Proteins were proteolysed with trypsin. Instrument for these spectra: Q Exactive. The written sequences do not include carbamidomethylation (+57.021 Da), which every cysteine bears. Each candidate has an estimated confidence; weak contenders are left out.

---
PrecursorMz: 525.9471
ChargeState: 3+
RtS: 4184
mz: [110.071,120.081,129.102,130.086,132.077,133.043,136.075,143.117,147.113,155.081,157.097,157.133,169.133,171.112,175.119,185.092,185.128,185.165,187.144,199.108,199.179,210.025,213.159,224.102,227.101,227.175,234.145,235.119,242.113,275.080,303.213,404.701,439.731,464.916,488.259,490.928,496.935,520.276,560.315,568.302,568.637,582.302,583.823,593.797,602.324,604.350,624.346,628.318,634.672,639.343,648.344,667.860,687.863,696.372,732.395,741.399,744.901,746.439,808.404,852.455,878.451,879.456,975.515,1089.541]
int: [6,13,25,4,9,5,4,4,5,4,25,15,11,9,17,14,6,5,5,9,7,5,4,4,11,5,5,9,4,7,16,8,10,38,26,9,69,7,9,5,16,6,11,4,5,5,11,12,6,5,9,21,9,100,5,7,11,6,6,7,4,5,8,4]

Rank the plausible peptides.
{"SPGSQGVRDFIEKR": 0.99}

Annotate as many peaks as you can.
120.08: F immonium | 157.10: a2 | 175.12: y1 | 185.09: b2 | 224.10: b3-H2O | 242.11: b3 | 303.21: y2 | 496.94: y13^3 | 560.32: y9^2 | 624.35: y10^2 | 667.86: y11^2 | 687.86: y12-NH3^2 | 696.37: y12^2 | 744.90: y13^2